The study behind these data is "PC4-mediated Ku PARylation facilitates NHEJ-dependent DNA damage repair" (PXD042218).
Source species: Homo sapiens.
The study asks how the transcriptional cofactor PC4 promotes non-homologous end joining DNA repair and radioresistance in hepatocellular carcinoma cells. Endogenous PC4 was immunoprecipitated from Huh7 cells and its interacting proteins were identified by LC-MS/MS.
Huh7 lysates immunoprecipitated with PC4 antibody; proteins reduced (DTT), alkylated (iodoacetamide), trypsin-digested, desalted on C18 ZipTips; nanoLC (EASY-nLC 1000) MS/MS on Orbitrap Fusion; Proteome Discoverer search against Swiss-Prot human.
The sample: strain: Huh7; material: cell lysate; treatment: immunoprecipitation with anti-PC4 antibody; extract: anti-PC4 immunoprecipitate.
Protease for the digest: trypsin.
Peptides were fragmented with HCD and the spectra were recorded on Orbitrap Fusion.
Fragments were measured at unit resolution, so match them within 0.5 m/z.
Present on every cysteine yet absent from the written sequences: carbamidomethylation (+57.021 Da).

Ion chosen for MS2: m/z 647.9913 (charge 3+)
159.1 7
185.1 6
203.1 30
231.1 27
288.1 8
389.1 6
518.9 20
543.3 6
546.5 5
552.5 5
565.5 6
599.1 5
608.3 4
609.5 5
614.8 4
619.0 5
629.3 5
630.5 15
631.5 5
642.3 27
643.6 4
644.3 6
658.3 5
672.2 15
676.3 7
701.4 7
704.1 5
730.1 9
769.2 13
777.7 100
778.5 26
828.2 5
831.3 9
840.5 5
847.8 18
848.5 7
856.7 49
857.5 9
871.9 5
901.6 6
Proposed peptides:
* TEGTPNQGKKAEGTPNQGK, 99%
Modified residues: none
Calculated mass: 1940.9552 Da
Error: -1.6 ppm
Matched intensity: 64%
Cleavages seen: 8 of 18
Observed mass: 1940.952 Da
Residues the ladder does not order: T1-E2, P5-N6, Q7-K10, A11-E12, P15-K19
Fragment assignments:
* 777.7 = y15(2+)
* 856.7 = y17(2+)
* 203.1 = a2
* 231.1 = b2
* 642.3 = precursor-H2O(3+)
* 518.9 = y15(3+)
* 847.8 = y17-H2O(2+)
* 672.2 = y13(2+)
* 288.1 = b3
* 701.4 = y7
* 901.6 = y9
* 389.1 = b4
* 644.3 = y6
* 543.3 = y5